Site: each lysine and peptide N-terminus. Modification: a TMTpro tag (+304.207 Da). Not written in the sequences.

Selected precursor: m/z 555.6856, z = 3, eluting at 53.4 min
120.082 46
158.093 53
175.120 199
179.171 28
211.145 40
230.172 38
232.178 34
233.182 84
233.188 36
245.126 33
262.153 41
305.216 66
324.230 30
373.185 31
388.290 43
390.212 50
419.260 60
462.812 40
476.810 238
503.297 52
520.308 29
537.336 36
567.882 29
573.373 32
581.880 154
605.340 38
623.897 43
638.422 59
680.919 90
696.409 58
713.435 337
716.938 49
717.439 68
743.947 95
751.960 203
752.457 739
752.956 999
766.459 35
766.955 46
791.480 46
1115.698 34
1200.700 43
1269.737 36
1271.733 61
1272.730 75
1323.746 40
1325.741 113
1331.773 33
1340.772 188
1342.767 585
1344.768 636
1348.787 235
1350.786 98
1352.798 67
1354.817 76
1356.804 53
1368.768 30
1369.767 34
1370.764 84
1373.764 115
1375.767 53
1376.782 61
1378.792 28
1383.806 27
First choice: NTKPLLQSR (prob. 99%)
Bonds covered: 7 of 8
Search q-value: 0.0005
What each peak is:
ion	m/z
y1-NH3	158.093
y1	175.120
y2-NH3	245.126
y2	262.153
whole tag	305.216
internal-PLL	324.230
y3-NH3	373.185
y3	390.212
b1	419.260
b3++	476.810
y4	503.297
b2	520.308
y7++	573.373
b5++	581.880
y8++	623.897
b6++	638.422
y6-NH3	696.409
y6	713.435

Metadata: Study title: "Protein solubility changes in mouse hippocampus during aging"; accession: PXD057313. Species: Mus musculus. The sample: run type: fraction series; material: hippocampus; fraction: 15. Enzymatic digestion was performed using trypsin. Fragmentation: HCD; instrument: Orbitrap Exploris 480.